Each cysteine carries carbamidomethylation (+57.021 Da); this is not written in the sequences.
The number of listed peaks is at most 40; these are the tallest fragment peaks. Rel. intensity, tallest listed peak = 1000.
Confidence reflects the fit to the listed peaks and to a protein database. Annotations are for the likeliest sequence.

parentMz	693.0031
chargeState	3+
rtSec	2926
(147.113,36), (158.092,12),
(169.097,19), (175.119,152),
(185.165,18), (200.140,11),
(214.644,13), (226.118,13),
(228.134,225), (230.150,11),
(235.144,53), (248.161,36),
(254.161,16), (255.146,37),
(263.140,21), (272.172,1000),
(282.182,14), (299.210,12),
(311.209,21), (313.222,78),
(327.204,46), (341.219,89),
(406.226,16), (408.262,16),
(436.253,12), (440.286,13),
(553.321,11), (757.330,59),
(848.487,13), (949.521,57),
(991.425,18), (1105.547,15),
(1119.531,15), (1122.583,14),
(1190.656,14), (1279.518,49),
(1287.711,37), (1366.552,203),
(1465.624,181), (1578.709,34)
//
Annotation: 272.172 (y2), 228.134 (b3), 175.119 (y1), 341.219 (b4), 313.222 (a4), 255.146 (y2-NH3), 254.161 (y2-H2O), 440.286 (b5), 158.092 (y1-NH3), 200.140 (a3)
Best hit: GGLIVSCQAYPGEAMRDPR - 0.90
Elemental formula: C87H141N27O28S2
Monoisotopic mass: 2075.9881 Da
Mass error: -0.3 ppm
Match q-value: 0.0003
Neutral mass: 2075.987 Da

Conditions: Organism(s): Microbacterium sp. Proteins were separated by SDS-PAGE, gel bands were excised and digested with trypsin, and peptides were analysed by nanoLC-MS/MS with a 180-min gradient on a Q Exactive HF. Digestion was done with trypsin. Source instrument: Q Exactive HF.